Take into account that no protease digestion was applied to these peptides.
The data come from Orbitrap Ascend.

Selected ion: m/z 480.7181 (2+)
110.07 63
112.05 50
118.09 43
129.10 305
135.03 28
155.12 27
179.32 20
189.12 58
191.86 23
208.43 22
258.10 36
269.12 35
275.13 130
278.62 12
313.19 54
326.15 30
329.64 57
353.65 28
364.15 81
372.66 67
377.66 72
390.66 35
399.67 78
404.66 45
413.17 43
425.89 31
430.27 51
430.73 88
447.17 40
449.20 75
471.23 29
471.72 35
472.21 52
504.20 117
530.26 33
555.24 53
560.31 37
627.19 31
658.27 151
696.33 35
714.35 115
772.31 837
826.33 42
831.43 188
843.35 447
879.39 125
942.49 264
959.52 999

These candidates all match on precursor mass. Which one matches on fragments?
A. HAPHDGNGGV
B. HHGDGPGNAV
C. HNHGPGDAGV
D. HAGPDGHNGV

Answer: B
The matched b and y ions number 2 for A, 9 for B, 2 for C and 2 for D.

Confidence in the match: 99%
Ions assigned:
ion	m/z
imm(H)	110.07
y1	118.09
y2	189.12
internal PGN	269.12
b2	275.13
internal GPGN	326.15
b7^2+	329.64
b8-18^2+	377.66
b9-18^2+	413.17
b4	447.17
p-18^2+	471.72
p-17^2+	472.21
b5	504.20
b7	658.27
b8	772.31
b9-17	826.33
b9	843.35